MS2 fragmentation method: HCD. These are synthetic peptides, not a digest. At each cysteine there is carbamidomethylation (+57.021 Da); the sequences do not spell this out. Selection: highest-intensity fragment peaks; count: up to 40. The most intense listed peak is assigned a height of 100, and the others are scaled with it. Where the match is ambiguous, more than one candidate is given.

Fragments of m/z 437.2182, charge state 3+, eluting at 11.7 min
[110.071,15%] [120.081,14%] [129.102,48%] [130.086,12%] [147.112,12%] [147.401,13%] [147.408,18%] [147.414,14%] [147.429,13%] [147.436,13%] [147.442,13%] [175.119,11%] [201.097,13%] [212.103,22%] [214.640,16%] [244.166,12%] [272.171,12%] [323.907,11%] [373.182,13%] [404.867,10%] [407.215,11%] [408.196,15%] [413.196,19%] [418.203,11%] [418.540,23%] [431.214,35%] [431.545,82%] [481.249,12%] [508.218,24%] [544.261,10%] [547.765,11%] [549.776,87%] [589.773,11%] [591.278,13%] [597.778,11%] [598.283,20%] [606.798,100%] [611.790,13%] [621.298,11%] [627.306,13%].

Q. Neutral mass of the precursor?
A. 1308.633 Da, obtained as 3 × (m/z − 1.00728).

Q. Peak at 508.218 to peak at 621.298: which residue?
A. Here the gap is 113.080, a match for leucine or isoleucine (L/I) with its residue mass of 113.084.

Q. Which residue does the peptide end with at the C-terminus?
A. Lysine (K).

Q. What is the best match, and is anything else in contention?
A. PNHRSPLNSCK
Confidence: near certain
Alternative assignments: none in contention

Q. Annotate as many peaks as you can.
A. 110.071 (H immonium); 129.102 (y1-H2O); 130.086 (y1-NH3); 147.112 (y1); 212.103 (b2); 404.867 (y10 3+); 431.214 (p-H2O 3+); 431.545 (p-NH3 3+); 481.249 (y8 2+); 508.218 (y4); 549.776 (y9 2+); 598.283 (y10-NH3 2+); 606.798 (y10 2+); 621.298 (y5)